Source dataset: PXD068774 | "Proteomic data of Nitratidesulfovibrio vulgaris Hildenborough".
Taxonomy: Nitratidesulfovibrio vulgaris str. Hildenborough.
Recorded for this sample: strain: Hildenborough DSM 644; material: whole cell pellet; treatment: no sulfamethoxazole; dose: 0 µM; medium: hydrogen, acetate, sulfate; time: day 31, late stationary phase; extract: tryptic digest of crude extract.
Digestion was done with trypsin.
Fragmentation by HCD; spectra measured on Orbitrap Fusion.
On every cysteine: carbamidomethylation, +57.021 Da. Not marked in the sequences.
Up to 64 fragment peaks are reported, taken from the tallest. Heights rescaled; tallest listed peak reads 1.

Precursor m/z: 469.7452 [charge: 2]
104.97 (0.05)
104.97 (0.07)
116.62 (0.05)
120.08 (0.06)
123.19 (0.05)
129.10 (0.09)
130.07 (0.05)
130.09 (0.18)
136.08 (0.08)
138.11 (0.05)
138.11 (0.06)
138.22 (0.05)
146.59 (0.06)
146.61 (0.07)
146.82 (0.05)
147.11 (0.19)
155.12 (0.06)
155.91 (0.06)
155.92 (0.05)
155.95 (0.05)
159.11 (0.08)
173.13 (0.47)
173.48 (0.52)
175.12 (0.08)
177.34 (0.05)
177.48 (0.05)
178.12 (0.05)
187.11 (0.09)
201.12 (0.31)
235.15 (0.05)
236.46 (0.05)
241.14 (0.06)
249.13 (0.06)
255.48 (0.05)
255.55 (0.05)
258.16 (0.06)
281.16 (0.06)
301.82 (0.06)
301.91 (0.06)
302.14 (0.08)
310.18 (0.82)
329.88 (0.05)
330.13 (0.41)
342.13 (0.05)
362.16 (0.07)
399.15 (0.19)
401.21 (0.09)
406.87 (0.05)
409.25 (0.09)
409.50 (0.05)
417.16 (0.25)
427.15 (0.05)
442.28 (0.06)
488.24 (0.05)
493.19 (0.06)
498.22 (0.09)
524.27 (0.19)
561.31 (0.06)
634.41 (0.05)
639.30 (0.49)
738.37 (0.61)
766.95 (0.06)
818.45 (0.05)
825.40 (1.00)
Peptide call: LSVDDVYK
Assignment confidence: very strong, 99%
PTMs: none; Molecular formula: C42H67N9O15; Theoretical neutral mass: 937.4757 Da; Intensity explained: 63%; Measured neutral mass: 937.476 Da; Order taken from the database: none
Annotated peaks:
104.97 (0.05) <unknown>
104.97 (0.07) <unknown>
116.62 (0.05) <unknown>
120.08 (0.06) <unknown>
123.19 (0.05) <unknown>
129.10 (0.09) <y1-H2O>
130.07 (0.05) <unknown>
130.09 (0.18) <y1-NH3>
136.08 (0.08) <immonium Y>
138.11 (0.05) <unknown>
138.11 (0.06) <unknown>
138.22 (0.05) <unknown>
146.59 (0.06) <unknown>
146.61 (0.07) <unknown>
146.82 (0.05) <unknown>
147.11 (0.19) <y1>
155.12 (0.06) <unknown>
155.91 (0.06) <unknown>
155.92 (0.05) <unknown>
155.95 (0.05) <unknown>
159.11 (0.08) <int. SV-CO>
173.13 (0.47) <a2>
173.48 (0.52) <unknown>
175.12 (0.08) <unknown>
177.34 (0.05) <unknown>
177.48 (0.05) <unknown>
178.12 (0.05) <unknown>
187.11 (0.09) <int. SV>
201.12 (0.31) <b2>
235.15 (0.05) <unknown>
236.46 (0.05) <unknown>
241.14 (0.06) <unknown>
249.13 (0.06) <unknown>
255.48 (0.05) <unknown>
255.55 (0.05) <unknown>
258.16 (0.06) <unknown>
281.16 (0.06) <unknown>
301.82 (0.06) <unknown>
301.91 (0.06) <unknown>
302.14 (0.08) <int. SVD>
310.18 (0.82) <y2>
329.88 (0.05) <unknown>
330.13 (0.41) <int. VDD>
342.13 (0.05) <unknown>
362.16 (0.07) <unknown>
399.15 (0.19) <unknown>
401.21 (0.09) <unknown>
406.87 (0.05) <unknown>
409.25 (0.09) <y3>
409.50 (0.05) <unknown>
417.16 (0.25) <int. SVDD>
427.15 (0.05) <unknown>
442.28 (0.06) <unknown>
488.24 (0.05) <unknown>
493.19 (0.06) <int. DDVY>
498.22 (0.09) <unknown>
524.27 (0.19) <y4>
561.31 (0.06) <unknown>
634.41 (0.05) <unknown>
639.30 (0.49) <y5>
738.37 (0.61) <y6>
766.95 (0.06) <unknown>
818.45 (0.05) <unknown>
825.40 (1.00) <y7>